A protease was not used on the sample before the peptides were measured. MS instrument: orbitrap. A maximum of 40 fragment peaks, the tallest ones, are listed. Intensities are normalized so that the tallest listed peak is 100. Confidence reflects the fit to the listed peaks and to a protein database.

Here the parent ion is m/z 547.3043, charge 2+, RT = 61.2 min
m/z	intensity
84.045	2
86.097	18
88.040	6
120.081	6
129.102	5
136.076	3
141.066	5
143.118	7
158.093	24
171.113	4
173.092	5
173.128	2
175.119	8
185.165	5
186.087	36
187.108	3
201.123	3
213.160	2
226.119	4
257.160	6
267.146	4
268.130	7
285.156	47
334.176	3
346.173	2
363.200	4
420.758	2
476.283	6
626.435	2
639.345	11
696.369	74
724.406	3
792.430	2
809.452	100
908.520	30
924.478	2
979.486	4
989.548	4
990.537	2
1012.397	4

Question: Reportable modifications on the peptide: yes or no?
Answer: No reportable modification.

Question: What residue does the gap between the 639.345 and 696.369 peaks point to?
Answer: The observed gap, 57.024, agrees with the residue mass of glycine (G), 57.021.

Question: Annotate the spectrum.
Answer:
L/I immonium	86.097
Y immonium	136.076
internal-AV-CO	143.118
a2	158.093
internal-AV	171.113
internal-LS-CO	173.128
y1	175.119
internal-VI-CO	185.165
b2	186.087
internal-LS	201.123
internal-VI	213.160
a3	257.160
b3-H2O	267.146
b3-NH3	268.130
b3	285.156
internal-IGY	334.176
y3-NH3	346.173
y3	363.200
y4	476.283
y5	639.345
y6	696.369
y7-NH3	792.430
y7	809.452
y8	908.520

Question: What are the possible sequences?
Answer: NAVIGYLSTR
Confidence: 99%

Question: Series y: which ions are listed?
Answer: y1, y3, y4, y5, y6, y7 and y8.

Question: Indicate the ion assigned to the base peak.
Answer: That's y7 at m/z 809.452, in other words the last 7 residues (IGYLSTR), charge 1+.

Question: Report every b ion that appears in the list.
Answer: b2 and b3.

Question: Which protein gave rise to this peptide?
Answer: Nucleolar protein 9 (NOP9, Q86U38), residues 301 to 310.